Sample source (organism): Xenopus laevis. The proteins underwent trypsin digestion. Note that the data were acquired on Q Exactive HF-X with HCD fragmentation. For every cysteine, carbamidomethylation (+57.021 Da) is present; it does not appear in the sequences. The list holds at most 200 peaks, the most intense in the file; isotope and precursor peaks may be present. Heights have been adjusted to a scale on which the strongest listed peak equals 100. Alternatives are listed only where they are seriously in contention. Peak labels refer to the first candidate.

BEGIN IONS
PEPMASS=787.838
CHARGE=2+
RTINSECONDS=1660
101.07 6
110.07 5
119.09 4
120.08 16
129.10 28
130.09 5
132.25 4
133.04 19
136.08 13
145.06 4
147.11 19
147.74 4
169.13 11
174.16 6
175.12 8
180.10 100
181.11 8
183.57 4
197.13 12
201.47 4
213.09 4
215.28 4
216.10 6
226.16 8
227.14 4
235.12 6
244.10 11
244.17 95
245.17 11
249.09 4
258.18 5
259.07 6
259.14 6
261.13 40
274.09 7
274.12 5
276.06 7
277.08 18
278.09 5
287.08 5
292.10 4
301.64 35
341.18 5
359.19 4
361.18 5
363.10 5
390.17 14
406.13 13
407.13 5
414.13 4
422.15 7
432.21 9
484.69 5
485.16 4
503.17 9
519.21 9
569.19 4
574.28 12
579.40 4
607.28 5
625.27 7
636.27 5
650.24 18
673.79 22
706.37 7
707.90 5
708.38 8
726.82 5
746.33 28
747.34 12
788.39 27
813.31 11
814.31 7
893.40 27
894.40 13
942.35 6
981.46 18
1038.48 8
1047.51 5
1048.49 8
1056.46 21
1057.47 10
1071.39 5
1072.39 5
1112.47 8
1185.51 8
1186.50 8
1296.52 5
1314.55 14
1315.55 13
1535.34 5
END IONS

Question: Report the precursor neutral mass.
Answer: 1573.661 Da = 2 × (m/z − 1.00728).

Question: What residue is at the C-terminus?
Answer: Lysine, symbol K.

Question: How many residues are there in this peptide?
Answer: 13 residues.

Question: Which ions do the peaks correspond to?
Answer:
* 120.08 = immonium F
* 129.10 = y1-H2O
* 130.09 = y1-NH3
* 136.08 = immonium Y
* 147.11 = y1
* 197.13 = b2-CH4SO
* 226.16 = y2-H2O
* 227.14 = y2-NH3
* 244.17 = y2
* 245.17 = y2 isotope
* 261.13 = b2
* 341.18 = y3-H2O
* 359.19 = y3
* 390.17 = b3
* 406.13 = internal M(ox)EE
* 407.13 = internal M(ox)EE isotope
* 422.15 = internal EEY
* 519.21 = b4
* 569.19 = internal M(ox)EEY
* 574.28 = y5
* 746.33 = y7
* 747.34 = y7 isotope
* 893.40 = y8
* 894.40 = y8 isotope
* 1056.46 = y9
* 1057.47 = y9 isotope
* 1185.51 = y10
* 1186.50 = y10 isotope
* 1314.55 = y11
* 1315.55 = y11 isotope

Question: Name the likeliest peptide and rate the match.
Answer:
1. IM(ox)EEYFGDTNDPK (almost certain, 99%)

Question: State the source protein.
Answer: Carboxylic ester hydrolase (XELAEV_18022718mg, A0A974D4P1), residues 435 to 447 (not unique: other genes encoding it, 6).

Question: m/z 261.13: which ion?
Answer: m/z 261.13, ion b2, the first 2 residues (IM), charge 1+.

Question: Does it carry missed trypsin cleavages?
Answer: Count: 0.